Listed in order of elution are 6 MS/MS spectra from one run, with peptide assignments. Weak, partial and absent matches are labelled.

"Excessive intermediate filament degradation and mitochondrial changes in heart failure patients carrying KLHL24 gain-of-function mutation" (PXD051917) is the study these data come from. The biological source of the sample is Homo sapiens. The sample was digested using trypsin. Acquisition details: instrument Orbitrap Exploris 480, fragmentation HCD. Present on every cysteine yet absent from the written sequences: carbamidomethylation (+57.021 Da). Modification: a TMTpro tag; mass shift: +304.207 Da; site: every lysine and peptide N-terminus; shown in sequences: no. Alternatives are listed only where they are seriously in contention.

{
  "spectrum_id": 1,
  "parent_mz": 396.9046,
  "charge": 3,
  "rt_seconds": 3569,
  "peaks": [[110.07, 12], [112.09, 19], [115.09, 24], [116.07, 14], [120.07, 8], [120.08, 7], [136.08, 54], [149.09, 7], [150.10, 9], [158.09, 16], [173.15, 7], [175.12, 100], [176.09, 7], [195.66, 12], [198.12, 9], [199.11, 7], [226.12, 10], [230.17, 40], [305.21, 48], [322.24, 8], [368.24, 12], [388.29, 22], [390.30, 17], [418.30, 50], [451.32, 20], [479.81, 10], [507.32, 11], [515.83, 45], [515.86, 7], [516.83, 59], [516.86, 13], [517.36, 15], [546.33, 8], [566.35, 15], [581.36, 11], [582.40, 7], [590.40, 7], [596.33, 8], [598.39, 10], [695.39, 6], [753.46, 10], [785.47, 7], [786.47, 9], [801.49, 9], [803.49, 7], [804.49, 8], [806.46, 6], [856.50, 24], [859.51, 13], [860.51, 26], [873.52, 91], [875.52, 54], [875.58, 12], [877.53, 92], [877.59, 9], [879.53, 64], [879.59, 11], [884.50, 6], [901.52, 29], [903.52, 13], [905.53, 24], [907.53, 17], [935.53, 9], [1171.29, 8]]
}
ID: no peptide assigned

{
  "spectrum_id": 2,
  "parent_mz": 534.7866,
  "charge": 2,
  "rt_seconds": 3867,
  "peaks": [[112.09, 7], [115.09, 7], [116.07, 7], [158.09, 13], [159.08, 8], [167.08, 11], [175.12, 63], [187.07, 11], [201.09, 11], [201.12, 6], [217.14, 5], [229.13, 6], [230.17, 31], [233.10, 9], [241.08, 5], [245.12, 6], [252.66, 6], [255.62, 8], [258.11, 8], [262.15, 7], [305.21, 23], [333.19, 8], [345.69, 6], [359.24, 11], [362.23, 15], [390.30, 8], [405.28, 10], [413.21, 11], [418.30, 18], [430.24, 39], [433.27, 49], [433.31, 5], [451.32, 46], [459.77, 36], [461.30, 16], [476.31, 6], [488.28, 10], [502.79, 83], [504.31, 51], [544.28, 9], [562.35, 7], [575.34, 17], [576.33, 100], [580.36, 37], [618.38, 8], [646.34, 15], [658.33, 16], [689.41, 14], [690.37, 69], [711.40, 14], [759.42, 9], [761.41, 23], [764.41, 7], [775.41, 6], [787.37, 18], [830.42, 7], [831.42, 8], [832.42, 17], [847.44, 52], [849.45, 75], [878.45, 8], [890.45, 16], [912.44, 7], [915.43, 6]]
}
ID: no reliable match
A peptide near this m/z would explain some peaks: QAADAEMEK, 3+, precursor 534.29. Ions: 451.32 is y1, 504.31 is b2, 575.34 is b3, 580.36 is y2, 690.37 is b4, 711.40 is y3, 761.41 is b5, 890.45 is b6

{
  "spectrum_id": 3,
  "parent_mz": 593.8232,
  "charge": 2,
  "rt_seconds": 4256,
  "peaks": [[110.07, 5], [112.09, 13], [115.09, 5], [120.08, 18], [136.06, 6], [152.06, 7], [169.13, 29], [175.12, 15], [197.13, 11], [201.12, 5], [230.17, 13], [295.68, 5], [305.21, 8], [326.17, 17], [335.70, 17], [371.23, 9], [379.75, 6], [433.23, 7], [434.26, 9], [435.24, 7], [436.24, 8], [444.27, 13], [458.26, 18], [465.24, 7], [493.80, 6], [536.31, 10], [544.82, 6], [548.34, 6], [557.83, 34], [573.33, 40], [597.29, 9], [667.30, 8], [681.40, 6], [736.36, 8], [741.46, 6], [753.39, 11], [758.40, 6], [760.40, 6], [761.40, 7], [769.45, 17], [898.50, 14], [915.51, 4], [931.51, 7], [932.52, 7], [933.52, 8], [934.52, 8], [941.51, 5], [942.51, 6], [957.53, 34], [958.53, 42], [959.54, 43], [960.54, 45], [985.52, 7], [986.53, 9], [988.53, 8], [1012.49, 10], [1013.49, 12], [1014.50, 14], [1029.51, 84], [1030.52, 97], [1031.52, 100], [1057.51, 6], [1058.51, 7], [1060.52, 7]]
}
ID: no peptide assigned

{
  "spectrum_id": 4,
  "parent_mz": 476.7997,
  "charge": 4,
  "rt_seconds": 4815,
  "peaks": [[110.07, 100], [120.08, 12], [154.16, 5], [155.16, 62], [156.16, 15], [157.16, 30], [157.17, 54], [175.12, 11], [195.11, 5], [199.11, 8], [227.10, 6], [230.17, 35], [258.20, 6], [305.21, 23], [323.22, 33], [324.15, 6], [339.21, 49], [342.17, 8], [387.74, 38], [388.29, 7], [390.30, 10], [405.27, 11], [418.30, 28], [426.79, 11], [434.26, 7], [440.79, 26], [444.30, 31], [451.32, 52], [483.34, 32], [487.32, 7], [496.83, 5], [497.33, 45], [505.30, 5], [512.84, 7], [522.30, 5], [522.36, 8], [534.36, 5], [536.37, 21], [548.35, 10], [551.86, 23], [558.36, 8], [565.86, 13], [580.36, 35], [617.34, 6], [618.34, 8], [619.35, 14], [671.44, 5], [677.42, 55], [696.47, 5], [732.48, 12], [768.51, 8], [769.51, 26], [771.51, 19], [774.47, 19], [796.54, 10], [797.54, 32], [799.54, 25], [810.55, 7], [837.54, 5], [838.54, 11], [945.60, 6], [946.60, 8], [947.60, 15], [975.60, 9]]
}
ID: none found

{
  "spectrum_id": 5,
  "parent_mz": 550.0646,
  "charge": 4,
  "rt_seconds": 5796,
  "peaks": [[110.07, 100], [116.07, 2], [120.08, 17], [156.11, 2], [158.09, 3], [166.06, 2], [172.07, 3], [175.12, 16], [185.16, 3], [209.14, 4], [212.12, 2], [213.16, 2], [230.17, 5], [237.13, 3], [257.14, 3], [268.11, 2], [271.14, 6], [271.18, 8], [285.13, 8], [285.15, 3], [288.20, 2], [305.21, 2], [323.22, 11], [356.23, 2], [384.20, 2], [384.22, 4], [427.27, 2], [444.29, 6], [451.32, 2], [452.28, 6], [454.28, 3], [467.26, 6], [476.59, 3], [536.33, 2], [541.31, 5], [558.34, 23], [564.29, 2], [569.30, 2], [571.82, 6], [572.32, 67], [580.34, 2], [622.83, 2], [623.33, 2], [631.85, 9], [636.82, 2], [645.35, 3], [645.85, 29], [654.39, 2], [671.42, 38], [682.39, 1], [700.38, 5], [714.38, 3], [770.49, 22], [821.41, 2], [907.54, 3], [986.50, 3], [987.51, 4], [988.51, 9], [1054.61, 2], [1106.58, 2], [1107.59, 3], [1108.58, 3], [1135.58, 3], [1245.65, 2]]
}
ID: none found

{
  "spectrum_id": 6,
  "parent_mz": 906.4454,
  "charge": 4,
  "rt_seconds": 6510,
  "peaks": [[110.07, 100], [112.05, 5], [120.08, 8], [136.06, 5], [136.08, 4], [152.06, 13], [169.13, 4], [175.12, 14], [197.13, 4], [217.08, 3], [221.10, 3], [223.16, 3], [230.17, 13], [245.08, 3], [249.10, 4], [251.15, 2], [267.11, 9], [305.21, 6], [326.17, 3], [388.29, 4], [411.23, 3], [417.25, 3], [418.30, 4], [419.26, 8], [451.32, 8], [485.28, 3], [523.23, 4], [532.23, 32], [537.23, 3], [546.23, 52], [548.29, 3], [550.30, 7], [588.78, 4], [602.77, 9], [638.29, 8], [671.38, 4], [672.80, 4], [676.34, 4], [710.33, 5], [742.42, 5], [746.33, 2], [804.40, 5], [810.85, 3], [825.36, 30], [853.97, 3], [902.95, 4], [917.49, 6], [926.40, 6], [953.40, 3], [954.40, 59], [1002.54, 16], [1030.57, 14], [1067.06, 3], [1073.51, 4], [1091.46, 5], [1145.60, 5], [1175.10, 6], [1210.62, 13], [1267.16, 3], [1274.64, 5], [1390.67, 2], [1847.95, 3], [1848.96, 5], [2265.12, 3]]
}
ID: unknown